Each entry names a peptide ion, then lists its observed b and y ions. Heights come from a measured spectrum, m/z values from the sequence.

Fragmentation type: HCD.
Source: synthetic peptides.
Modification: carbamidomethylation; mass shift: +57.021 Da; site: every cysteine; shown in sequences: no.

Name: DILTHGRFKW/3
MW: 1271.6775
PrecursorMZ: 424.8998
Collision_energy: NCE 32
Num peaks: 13
205.097 81 y1
229.118 158 b2
333.192 37 y2
342.202 15 b3
347.195 28 y5++
415.725 999 y6++
466.248 537 y7++
480.261 9 y3
522.791 328 y8++
636.362 32 y4
693.383 606 y5
830.442 320 y6
931.490 73 y7

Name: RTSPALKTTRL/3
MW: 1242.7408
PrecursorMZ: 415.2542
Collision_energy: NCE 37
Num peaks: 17
221.624 34 b4++
258.156 41 b2
288.203 36 y2
309.700 35 y5++
345.188 763 b3
389.251 135 y3
428.256 24 b8++
442.241 45 b4
450.287 12 y8++
490.298 957 y4
513.278 999 b5
618.393 668 y5
626.362 172 b6
731.477 183 y6
754.457 18 b7
802.515 59 y7
899.567 12 y8

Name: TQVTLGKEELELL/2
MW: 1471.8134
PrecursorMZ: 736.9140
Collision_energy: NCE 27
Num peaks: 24
132.102 100 y1
230.114 999 b2
245.186 449 y2
329.182 312 b3
374.229 26 y3
430.230 126 b4
487.313 8 y4
493.761 64 b9++
543.314 90 b5
550.303 100 b10++
600.335 37 b6
614.825 302 b11++
622.361 12 y11++
671.367 61 b12++
857.473 36 b8
873.493 28 y7
930.514 211 y8
986.515 139 b9
1043.598 97 y9
1099.599 148 b10
1144.646 220 y10
1228.642 515 b11
1243.714 221 y11
1341.726 39 b12

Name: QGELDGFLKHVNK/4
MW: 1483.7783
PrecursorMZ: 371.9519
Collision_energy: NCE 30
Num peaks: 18
147.113 733 y1
186.087 151 b2
249.145 98 y4++
261.156 862 y2
295.848 147 y7+++
313.193 246 y5++
314.855 329 y8+++
315.130 400 b3
353.198 99 y9+++
360.224 438 y3
369.735 701 y6++
443.269 251 y7++
471.780 713 y8++
497.283 999 y4
529.293 650 y9++
585.835 109 y10++
625.378 639 y5
738.462 350 y6

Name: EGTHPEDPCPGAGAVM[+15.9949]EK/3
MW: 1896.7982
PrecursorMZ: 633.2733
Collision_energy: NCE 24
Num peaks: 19
147.113 10 y1
361.181 22 y7++
425.178 19 b4
432.180 42 b8++
438.218 999 y9++
512.195 135 b9++
522.259 31 y4
560.722 21 b10++
566.760 24 y11++
589.233 102 b11++
593.296 36 y5
624.751 68 b12++
650.318 268 y6
721.355 78 y7
766.300 119 b7
778.376 122 y8
863.353 72 b8
875.429 605 y9
1023.384 409 b9

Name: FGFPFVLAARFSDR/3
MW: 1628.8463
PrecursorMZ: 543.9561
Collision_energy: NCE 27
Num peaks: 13
175.119 31 y1
205.097 84 b2
352.166 41 b3
376.196 4 y6++
411.714 10 y7++
449.218 5 b4
468.257 27 y8++
517.791 59 y9++
524.246 3 y4
591.325 117 y10++
639.851 999 y11++
713.385 106 y12++
741.896 214 y13++

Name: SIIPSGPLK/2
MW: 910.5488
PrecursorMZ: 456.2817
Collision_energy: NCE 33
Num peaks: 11
147.113 40 y1
201.123 382 b2
260.197 12 y2
299.682 144 y6++
314.207 19 b3
356.224 15 y7++
357.250 89 y3
414.271 159 y4
501.303 152 y5
598.356 999 y6
711.440 288 y7

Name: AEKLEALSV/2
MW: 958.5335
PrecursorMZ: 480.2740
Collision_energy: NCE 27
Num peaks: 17
118.086 327 y1
201.087 93 b2
205.118 999 y2
318.202 32 y3
321.676 16 b6++
329.182 21 b3
378.219 30 b7++
389.239 17 y4
421.735 91 b8++
442.266 105 b4
518.282 5 y5
571.309 126 b5
642.346 362 b6
755.430 573 b7
759.461 148 y7
842.462 231 b8
888.504 15 y8